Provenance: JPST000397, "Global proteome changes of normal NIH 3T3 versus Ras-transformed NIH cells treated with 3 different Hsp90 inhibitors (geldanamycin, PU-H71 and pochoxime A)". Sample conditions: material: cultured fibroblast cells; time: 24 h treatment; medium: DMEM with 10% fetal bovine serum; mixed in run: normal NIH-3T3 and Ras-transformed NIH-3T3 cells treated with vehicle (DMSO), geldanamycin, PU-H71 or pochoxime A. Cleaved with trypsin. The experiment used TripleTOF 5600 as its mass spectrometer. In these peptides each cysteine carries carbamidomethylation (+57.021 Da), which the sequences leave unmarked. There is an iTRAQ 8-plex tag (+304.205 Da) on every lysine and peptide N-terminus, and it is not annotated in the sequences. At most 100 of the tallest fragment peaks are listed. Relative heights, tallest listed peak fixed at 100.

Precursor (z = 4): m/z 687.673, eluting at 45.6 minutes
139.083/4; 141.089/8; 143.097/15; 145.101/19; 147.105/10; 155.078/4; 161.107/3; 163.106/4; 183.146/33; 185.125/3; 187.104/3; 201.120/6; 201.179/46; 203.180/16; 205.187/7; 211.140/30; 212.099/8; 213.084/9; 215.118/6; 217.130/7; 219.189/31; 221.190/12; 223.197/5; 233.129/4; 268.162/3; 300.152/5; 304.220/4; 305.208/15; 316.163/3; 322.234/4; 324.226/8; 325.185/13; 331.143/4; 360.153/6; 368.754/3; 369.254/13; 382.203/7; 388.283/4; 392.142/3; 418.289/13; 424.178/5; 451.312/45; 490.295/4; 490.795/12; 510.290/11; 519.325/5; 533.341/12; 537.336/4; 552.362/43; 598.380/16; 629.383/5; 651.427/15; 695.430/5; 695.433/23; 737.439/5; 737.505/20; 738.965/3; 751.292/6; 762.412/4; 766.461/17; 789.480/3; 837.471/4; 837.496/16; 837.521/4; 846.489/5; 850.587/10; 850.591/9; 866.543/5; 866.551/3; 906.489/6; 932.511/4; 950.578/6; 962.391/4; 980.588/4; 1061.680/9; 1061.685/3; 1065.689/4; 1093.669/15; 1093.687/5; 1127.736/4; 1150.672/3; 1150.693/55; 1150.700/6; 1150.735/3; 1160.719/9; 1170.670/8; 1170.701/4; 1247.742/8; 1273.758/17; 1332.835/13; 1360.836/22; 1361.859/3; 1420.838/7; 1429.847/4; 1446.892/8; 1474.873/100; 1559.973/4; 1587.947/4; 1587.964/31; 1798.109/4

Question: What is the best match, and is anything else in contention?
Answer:
- KEGGLGPLNIPLLADVTK (99%)

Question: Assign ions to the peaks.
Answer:
y1 451.312
y2 552.362
y3 651.427
y4 766.461
y5 837.496
y6 950.578
y8 1160.719
b1 737.505
b1^2 369.254
b2 866.551
b4 980.588
b4^2 490.795
b5 1093.687
b6 1150.700
b7 1247.742
b8 1360.836
b9 1474.873
b10 1587.964
b12 1798.109
a5 1065.689
a8 1332.835
a10 1559.973
internal-LGP 268.162
internal-LAD 300.152
internal-IPL 324.226
internal-PLN 325.185
internal-PLLAD 510.290

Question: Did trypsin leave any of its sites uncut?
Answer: 1, on the C-terminal side of K1.

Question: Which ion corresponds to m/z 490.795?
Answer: The signal at m/z 490.795 corresponds to b4^2, namely the first 4 residues (KEGG), charge 2+.

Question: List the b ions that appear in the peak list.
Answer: b1, b2, b4, b5, b6, b7, b8, b9, b10 and b12.